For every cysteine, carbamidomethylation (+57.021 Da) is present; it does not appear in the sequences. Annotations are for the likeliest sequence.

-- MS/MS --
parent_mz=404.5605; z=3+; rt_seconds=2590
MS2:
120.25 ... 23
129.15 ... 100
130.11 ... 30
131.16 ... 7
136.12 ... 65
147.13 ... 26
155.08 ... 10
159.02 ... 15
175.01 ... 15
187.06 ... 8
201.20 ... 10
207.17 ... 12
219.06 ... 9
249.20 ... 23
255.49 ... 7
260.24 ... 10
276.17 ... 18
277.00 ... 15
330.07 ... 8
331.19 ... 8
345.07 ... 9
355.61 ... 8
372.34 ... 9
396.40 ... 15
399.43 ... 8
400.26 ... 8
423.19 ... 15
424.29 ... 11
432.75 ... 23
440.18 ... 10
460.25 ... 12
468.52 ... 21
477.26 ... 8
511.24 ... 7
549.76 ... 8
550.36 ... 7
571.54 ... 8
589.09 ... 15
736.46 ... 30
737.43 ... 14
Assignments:
147.13  y1
260.24  y2
460.25  y4
736.46  y6
549.76  y9 2+
129.15  y1-H2O
249.20  a2
120.25  Imm-F
136.12  Imm-Y
737.43  y6 M+1
Ranking:
  LYAKFEEALK: 99%
PTMs: none; Chemical formula: C58H90N12O16; Calculated mass: 1210.6598 Da; Mass error: -0.1 ppm; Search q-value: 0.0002; Observed mass: 1210.660 Da; Order not fixed by the main ion series: Y2-K4, F5-E6, E7-A8

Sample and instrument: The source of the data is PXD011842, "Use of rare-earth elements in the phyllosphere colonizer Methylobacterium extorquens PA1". Source organism: Methylorubrum extorquens PA1. Experimental condition: strain: PA1; material: bacterial cells; setting: in planta (Arabidopsis thaliana phyllosphere). Digest: trypsin. The instrument was Orbitrap Fusion, and the fragmentation method was HCD. The fragment scans are low resolution (about ±0.5 m/z).